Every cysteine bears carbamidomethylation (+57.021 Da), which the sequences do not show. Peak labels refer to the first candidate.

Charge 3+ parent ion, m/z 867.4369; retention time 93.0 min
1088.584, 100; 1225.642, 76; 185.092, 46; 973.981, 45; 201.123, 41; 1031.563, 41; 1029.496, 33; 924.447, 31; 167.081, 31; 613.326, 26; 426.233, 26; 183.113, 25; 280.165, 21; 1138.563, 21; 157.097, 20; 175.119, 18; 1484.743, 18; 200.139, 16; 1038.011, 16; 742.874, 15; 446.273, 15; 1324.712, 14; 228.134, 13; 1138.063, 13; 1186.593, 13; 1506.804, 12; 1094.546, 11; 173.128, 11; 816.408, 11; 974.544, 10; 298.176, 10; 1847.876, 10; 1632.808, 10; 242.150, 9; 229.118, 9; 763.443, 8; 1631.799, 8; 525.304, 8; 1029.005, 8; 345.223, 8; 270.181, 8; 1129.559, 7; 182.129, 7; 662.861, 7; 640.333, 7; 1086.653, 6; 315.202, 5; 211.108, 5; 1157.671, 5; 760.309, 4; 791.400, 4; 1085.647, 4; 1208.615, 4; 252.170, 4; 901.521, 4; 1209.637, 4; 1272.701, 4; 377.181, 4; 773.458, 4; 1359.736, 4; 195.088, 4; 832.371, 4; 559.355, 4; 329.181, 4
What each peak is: internal PS-CO (157.097), internal PS-H2O (167.081), y1 (175.119), internal PS (185.092), internal HG (195.088), internal QV-CO (200.139), a2 (201.123), b2-H2O (211.108), internal QV (228.134), b2 (229.118), internal IQ (242.150), a3 (298.176), internal SIQ (329.181), y3 (345.223), internal PSIQ (426.233), y4 (446.273), internal PSIQV (525.304), y5 (559.355), y12^2 (613.326), internal PSIQVD (640.333), y13^2 (662.861), y14^2 (742.874), y7 (763.443), y22^3 (791.400), y15^2 (816.408), y17^2 (924.447), y18^2 (973.981), y9 (974.544), y19-H2O^2 (1029.005), y19-NH3^2 (1029.496), y10 (1031.563), y19^2 (1038.011), y11 (1088.584), y20^2 (1094.546), y21-NH3^2 (1129.559), y21^2 (1138.063), y21^2+i (1138.563), y22^2 (1186.593), y12-NH3 (1208.615), y12 (1225.642), y13 (1324.712), y14 (1484.743), y15 (1631.799), y15+i (1632.808), y17 (1847.876)
Interpretation: EVPSIQVDTFCVHGGPNGFITGIR
Probability: 99%
Modifications: only the fixed ones
Molecular formula: C115H178N32O35S
Calculated monoisotopic mass: 2599.2853 Da
Mass error: +1.4 ppm
Explained intensity: 86%
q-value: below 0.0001
Taxon: Cajanus cajan
Order not shown by the fragments: E1-V2, D8-T9, P16-N17, G18-F19, G22-I23

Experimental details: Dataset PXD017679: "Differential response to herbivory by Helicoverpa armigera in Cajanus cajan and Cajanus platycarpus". Taxon: Cajanus cajan. Sample details: material: leaf. enzyme=trypsin. The instrument was Q Exactive HF.